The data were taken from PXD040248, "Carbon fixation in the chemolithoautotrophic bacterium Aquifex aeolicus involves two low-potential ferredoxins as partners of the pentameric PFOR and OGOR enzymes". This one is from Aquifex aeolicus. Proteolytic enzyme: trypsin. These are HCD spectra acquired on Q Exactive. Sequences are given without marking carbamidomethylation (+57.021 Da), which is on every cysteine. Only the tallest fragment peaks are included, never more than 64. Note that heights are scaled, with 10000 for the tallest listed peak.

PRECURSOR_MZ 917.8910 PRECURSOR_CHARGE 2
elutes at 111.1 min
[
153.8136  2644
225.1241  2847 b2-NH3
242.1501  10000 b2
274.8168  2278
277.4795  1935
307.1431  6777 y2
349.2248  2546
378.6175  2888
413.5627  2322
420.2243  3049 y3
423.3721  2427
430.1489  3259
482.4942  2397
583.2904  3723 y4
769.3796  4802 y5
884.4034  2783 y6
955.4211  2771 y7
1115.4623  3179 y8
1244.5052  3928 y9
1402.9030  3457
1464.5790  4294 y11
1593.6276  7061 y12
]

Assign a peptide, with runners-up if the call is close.
* LQEGYECADWYICK, 99%

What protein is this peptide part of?
Peroxiredoxin (aq_858, O67024), residues 206 to 219.

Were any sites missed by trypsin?
No site was missed.

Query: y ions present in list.
y2, y3, y4, y5, y6, y7, y8, y9, y11 and y12.

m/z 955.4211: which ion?
You are looking at y7 at m/z 955.4211, which corresponds to the last 7 residues (ADWYICK), charge 1+.